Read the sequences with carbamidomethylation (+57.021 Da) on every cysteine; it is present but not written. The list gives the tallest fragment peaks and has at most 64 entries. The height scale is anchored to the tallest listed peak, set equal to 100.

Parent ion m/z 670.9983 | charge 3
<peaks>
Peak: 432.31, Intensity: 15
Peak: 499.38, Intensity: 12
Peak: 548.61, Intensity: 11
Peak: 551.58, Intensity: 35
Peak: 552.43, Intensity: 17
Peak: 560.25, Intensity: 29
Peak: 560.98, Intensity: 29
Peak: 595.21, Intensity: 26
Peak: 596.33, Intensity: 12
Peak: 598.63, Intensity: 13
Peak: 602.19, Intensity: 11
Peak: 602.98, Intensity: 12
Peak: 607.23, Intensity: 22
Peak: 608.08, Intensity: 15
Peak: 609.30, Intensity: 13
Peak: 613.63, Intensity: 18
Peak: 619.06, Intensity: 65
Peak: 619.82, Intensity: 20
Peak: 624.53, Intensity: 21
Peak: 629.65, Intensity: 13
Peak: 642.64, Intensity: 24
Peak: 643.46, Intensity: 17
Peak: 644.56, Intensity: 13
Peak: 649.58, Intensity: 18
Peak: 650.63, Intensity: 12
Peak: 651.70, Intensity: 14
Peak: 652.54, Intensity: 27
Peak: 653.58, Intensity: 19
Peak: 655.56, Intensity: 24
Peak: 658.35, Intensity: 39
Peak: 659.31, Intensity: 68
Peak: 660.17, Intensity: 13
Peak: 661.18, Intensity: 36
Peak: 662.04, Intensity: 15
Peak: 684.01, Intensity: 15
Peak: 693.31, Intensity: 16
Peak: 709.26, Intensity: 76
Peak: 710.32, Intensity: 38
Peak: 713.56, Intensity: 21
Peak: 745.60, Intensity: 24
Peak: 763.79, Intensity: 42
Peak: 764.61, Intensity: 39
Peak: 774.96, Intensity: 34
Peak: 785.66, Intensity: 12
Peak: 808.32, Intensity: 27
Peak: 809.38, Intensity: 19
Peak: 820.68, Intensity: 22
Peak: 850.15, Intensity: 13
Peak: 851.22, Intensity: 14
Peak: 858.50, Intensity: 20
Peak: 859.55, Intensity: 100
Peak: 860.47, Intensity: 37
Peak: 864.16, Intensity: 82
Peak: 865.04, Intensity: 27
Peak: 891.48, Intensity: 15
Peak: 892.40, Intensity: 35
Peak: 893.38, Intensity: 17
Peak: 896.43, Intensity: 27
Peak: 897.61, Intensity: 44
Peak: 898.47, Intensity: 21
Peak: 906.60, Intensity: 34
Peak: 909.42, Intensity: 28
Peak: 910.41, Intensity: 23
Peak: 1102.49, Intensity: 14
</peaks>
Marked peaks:
709.26,y5
710.32,y5 isotope
892.40,b8
551.58,b10++
906.60,y15++
560.25,y9++
909.42,y7
808.32,y6
595.21,y4
893.38,b8 isotope
1102.49,b10
651.70,b12++
596.33,y4 isotope
602.19,b11++
Candidates:
  AKPGQ[Deamidated]DFFPLTVNYQER (prob. 0.75)
  AKPGQDFFPLTVN[Deamidated]YQER (prob. 0.15)
The fragments leave the site open.

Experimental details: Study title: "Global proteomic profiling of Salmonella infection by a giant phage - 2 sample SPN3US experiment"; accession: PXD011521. Protease used: trypsin. For these measurements the instrument was LTQ Orbitrap Velos. Expect fragment mass errors of up to 0.5 m/z.